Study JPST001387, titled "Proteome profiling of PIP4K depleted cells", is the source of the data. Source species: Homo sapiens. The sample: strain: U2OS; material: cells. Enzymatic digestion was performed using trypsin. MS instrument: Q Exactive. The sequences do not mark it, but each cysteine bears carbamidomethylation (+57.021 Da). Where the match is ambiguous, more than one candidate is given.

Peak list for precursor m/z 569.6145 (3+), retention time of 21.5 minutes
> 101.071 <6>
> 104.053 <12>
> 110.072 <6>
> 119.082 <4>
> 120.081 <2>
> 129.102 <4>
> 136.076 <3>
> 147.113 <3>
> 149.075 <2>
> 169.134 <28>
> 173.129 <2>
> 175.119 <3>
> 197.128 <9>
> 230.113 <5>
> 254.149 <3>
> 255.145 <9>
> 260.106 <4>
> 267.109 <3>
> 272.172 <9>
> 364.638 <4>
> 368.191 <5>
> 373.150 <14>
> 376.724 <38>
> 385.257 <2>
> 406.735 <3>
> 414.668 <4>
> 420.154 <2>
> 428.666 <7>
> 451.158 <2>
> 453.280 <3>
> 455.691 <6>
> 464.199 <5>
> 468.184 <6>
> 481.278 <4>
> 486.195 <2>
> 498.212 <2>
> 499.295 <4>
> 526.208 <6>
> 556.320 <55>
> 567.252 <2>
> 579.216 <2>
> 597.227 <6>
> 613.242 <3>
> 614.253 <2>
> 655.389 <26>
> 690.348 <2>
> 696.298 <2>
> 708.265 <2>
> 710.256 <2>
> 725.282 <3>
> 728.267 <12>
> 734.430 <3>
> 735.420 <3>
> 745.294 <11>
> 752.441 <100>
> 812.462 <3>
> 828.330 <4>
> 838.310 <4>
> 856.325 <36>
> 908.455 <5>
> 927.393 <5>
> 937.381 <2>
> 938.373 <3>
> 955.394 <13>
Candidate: MQEHSDQVPVGNIPR [firm, 99%]
Formula: C71H115N23O24S
Mass error: +0.6 ppm
Share of listed intensity explained: 81%
Cleavages seen: 12 of 14
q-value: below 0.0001
Protein: DNA replication licensing factor MCM7 (MCM7, P33993)
Location: 237-251
Organism: Homo sapiens
Order not fixed by the main ion series: M1-Q2, E3-H4
Ions assigned:
101.071 imm. Q
104.053 imm. M
110.072 imm. H
169.134 internal-VP-CO
175.119 y1
197.128 internal-VP
254.149 internal-PVG
255.145 y2-NH3
260.106 b2
267.109 internal-EH
272.172 y2
364.638 b6 2+
368.191 internal-PVGN
376.724 y7 2+
385.257 y3
420.154 b7-NH3 2+
428.666 b7 2+
468.184 internal-HSDQ
481.278 internal-PVGNI
498.212 a4
499.295 y4
526.208 b4
556.320 y5
567.252 b10-H2O 2+
613.242 b5
655.389 y6
710.256 b6-H2O
728.267 b6
735.420 y7-NH3
752.441 y7
828.330 a7
838.310 b7-H2O
856.325 b7
927.393 a8
937.381 b8-H2O
938.373 b8-NH3
955.394 b8